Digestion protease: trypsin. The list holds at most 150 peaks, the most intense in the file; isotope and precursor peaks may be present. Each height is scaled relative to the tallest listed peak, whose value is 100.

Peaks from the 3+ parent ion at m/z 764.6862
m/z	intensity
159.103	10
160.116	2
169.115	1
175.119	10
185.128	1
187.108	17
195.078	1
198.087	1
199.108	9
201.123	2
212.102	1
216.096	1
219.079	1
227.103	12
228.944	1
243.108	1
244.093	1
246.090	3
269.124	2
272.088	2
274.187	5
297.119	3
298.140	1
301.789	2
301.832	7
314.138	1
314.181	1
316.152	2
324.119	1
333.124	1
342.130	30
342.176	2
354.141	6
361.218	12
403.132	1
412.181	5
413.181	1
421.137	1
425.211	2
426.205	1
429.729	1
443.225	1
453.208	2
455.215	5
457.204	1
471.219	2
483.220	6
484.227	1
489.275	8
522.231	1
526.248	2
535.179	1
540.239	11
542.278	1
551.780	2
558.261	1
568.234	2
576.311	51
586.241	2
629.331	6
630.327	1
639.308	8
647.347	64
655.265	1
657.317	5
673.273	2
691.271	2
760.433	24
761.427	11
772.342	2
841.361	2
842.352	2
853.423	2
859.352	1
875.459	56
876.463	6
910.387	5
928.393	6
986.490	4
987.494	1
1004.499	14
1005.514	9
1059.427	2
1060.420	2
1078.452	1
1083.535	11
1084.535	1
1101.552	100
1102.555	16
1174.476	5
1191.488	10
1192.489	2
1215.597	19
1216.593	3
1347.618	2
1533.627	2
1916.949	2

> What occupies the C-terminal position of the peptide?
Arginine, symbol R.

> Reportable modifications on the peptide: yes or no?
No reportable modification.

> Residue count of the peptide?
A total of 23 residues.

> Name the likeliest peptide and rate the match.
SVEGGAGVDSSMNPEDLASQSVR (secure)

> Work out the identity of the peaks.
  175.119 y1
  274.187 y2
  361.218 y3
  489.275 y4
  576.311 y5
  647.347 y6
  760.433 y7
  875.459 y8
  1004.499 y9
  1101.552 y10
  1215.597 y11
  187.108 b2
  316.152 b3
  657.317 b8
  772.342 b9
  1191.488 b13
  629.331 y6-H2O
  986.490 y9-H2O
  1083.535 y10-H2O
  542.278 y10-H2O++
  298.140 b3-H2O
  412.181 b5-H2O
  483.220 b6-H2O
  540.239 b7-H2O
  639.308 b8-H2O
  841.361 b10-H2O
  928.393 b11-H2O
  1174.476 b13-NH3
  185.128 int. LA
  198.087 int. SQ-H2O
  199.108 int. PE-CO
  212.102 int. NP
  216.096 int. SQ
  219.079 int. SM
  227.103 int. PE
  243.108 int. GGAG
  244.093 int. EGG
  246.090 int. MN
  324.119 int. PED-H2O
  333.124 int. SMN
  342.130 int. PED
  421.137 int. DSSM
  455.215 int. PEDL
  526.248 int. PEDLA
  413.181 b5-H2O M+1
  484.227 b6-H2O M+1
  876.463 y8 M+1
  987.494 y9-H2O M+1
  1084.535 y10-H2O M+1
  1102.555 y10 M+1
  1192.489 b13 M+1
  1216.593 y11 M+1

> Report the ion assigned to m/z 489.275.
The ion y4 accounts for m/z 489.275: the last 4 residues (QSVR), charge 1+.